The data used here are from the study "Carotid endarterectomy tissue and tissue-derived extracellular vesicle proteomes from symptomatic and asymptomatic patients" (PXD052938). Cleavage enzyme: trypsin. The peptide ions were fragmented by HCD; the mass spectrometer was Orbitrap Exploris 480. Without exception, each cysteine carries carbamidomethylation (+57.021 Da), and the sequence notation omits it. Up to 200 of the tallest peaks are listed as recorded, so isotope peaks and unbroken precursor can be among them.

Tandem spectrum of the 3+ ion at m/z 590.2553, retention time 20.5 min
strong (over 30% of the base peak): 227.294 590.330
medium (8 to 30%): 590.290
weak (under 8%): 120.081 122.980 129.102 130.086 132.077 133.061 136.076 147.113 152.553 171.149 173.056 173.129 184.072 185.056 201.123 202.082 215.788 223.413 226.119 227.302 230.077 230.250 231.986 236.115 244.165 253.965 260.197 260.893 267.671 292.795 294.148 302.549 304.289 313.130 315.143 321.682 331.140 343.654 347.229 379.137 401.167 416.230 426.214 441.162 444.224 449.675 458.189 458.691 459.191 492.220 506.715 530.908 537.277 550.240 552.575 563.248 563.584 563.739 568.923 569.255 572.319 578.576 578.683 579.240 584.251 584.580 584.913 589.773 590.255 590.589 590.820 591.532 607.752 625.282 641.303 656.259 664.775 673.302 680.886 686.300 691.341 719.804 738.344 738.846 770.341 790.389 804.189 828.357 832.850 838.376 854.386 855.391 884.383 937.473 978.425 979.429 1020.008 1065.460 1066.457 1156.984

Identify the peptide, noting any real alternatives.
NDGHYRGDPNW[Oxidation]FM[Oxidation]K, probability 0.85

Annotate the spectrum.
y_1 +K (147.113), y_2 +M[Oxidation] (294.148), y_6 (854.386), y_10(2+) (673.302), y_12(2+) +GH (770.341), b_2 +ND (230.077), b_8(2+) (458.189), b_9(2+) +P (506.715), b_10(2+) +N (563.739), b_11(2+) +W[Oxidation] (664.775), y_1-18 (129.102), y_1-17 (130.086), y_4-18 (625.282), y_6-64 (790.389), y_10-64(2+) (641.303), y_12-64(2+) (738.344), b_8-17(2+) (449.675), b_11-17(2+) (656.259), a_2 (202.082), precursor-64(3+) (568.923), precursor-18(3+) (584.251), precursor-17(3+) (584.580), precursor(3+) (590.255), int(YRGD) (492.220), immonium F (120.081), immonium Y (136.076), b_8(2+) M+1 (458.691), b_8(2+) M+2 (459.191), precursor-64(3+) M+1 (569.255), precursor-17(3+) M+1 (584.913), precursor(3+) M+1 (590.589), y_12-64(2+) M+1 (738.846), y_6 M+1 (855.391)

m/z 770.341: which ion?
The peak at m/z 770.341 is the ion y_12(2+), which here means the last 12 residues (GHYRGDPNWFMK), charge 2+.

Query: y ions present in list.
y1, y2, y6, y10 and y12.

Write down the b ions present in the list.
b2, b8, b9, b10 and b11.